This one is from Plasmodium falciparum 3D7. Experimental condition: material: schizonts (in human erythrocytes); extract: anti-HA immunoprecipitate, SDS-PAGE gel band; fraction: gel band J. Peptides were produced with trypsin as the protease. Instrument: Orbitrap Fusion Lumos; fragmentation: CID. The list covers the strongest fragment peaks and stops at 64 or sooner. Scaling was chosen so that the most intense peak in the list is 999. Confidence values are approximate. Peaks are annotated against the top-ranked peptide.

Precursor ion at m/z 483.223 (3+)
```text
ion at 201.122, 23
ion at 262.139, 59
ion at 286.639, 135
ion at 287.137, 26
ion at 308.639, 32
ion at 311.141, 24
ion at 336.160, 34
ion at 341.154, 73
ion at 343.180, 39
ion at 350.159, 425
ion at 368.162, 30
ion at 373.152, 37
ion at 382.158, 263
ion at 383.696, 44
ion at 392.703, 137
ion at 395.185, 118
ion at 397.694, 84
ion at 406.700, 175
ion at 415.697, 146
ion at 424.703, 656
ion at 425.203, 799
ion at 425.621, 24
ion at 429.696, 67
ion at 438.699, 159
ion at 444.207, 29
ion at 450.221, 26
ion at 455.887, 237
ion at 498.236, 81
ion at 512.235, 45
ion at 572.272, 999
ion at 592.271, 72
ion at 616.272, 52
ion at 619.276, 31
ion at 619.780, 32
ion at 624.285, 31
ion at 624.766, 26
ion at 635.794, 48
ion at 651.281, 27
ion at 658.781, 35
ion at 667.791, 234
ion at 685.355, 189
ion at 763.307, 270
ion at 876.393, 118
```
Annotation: 262.139 = y2; 425.203 = y3; 572.272 = y4; 286.639 = y4(2+); 685.355 = y5; 343.180 = y5(2+); 667.791 = y10(2+); 201.122 = b2; 616.272 = b5; 308.639 = b5(2+); 763.307 = b6; 382.158 = b6(2+); 876.393 = b7; 438.699 = b7(2+); 512.235 = b8(2+); 651.281 = b10(2+); 635.794 = y10-64(2+); 658.781 = y10-18(2+); 373.152 = b6-18(2+); 429.696 = b7-18(2+); 311.141 = int(FY)
Sequence: LSHYDM[Oxidation]IFYDK
Posterior probability: 99%
Modifications: oxidation on M6; Explained intensity: 59%; Bond coverage: 8 of 10; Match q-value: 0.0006; Protein match: Merozoite surface protein MSA180 (PF3D7_1014100, Q8IJQ4); Protein's organism: Plasmodium falciparum; Measured neutral mass: 1446.647 Da; Termini: one end was not made by the enzyme